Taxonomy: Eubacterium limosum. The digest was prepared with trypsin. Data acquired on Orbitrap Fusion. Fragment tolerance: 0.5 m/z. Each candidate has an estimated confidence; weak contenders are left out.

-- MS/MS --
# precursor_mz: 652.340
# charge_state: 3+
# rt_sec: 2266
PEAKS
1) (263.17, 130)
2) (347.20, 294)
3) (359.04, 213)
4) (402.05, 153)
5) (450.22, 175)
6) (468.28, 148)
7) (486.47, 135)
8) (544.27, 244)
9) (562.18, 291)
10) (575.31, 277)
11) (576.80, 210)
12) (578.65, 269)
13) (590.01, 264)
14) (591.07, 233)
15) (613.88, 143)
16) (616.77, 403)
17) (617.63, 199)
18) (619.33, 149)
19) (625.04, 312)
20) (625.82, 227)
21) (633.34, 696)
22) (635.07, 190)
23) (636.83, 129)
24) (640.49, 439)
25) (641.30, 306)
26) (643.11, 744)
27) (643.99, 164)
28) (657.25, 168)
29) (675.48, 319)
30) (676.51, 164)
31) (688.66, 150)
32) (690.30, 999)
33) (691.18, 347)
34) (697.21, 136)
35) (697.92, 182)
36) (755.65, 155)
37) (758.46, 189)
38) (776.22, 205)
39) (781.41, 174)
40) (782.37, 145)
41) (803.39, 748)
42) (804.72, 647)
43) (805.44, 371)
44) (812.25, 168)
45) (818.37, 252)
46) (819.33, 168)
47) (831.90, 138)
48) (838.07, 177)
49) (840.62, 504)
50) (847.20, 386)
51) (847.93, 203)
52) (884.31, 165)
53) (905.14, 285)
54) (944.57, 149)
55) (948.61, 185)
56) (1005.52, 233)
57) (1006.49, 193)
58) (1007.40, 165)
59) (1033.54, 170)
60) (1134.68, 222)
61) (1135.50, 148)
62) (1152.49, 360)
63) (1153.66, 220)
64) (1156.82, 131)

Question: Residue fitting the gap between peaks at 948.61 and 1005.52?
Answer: Peak-to-peak difference 56.91; matches glycine (G), residue mass 57.02.

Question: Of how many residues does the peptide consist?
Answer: Residue count: 18.

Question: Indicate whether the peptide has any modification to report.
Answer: Modifications to report: none.

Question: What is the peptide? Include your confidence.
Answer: YVLSVITGDGFLDEVAEK, 99%

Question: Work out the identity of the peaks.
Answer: 263.17: b2, 347.20: y3, 544.27: b5-H2O, 562.18: b5 or y10^2, 575.31: y5, 576.80: b11^2, 633.34: b12^2, 640.49: y12^2, 675.48: b6, 676.51: b6+i, 690.30: y6, 691.18: y6+i, 755.65: b14^2, 758.46: b7-H2O, 803.39: y7, 804.72: b15^2, 840.62: b16^2, 847.20: y16^2, 905.14: b17^2, 948.61: b9, 1005.52: b10, 1152.49: b11, 1153.66: b11+i

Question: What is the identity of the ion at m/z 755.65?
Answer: You are looking at b14^2 at m/z 755.65, which corresponds to the first 14 residues (YVLSVITGDGFLDE), charge 2+.

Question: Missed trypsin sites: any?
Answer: It has none.

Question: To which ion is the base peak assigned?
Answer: The peak at m/z 690.30 is y6: the last 6 residues (DEVAEK), charge 1+.

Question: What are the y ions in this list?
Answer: y3, y5, y6, y7, y12 and y16.